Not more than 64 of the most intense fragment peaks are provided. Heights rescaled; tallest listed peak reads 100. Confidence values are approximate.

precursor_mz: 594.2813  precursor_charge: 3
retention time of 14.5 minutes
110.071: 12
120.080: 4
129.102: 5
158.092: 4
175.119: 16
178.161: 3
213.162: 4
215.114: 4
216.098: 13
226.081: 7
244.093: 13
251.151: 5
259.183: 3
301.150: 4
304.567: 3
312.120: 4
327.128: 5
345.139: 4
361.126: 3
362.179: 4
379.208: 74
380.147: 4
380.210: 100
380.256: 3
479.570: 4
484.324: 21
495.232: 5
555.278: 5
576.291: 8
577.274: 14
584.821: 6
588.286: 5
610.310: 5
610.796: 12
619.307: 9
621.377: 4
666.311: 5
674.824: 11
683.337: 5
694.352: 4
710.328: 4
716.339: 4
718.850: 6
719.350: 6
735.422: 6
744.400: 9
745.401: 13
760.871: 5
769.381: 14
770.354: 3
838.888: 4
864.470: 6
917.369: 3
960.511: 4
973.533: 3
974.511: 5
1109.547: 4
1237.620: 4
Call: NETAQQNMENHPVIR
Confidence: secure
Modified residues: none
Formula: C72H117N25O26S
Precursor error: -5.7 ppm
Matched intensity: 41%
Bond coverage: 10 of 14
Protein match: Cleavage stimulation factor subunit 1 (CSTF1, Q05048)
Protein positions: 153-167
Taxon: Homo sapiens
Precursor neutral mass: 1779.822 Da
Termini: one end was not made by the enzyme
Order not shown by the fragments: N1-E2, N7-M8, P12-I14
Fragment assignments: 175.119 is y1 | 484.324 is y4 | 621.377 is y5 | 735.422 is y6 | 864.470 is y7 | 1109.547 is y9 | 555.278 is y9(2+) | 1237.620 is y10 | 619.307 is y10(2+) | 683.337 is y11(2+) | 718.850 is y12(2+) | 479.570 is y12(3+) | 769.381 is y13(2+) | 244.093 is b2 | 345.139 is b3 | 917.369 is b8 | 158.092 is y1-NH3 | 610.310 is y10-H2O(2+) | 610.796 is y10-NH3(2+) | 674.824 is y11-NH3(2+) | 760.871 is y13-NH3(2+) | 226.081 is b2-H2O | 327.128 is b3-H2O | 216.098 is a2 | 588.286 is parent-H2O(3+) | 301.150 is internal-TAQ | 110.071 is Imm-H | 719.350 is y12(2+)+i

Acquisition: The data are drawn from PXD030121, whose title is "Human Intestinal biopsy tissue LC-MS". The sample was obtained from Homo sapiens. Sample conditions: material: colon biopsy tissue; clinical group: severe ulcerative colitis; treatment: none (no infliximab history). The digesting enzyme was trypsin. Run on Orbitrap Exploris 480, fragmented with HCD.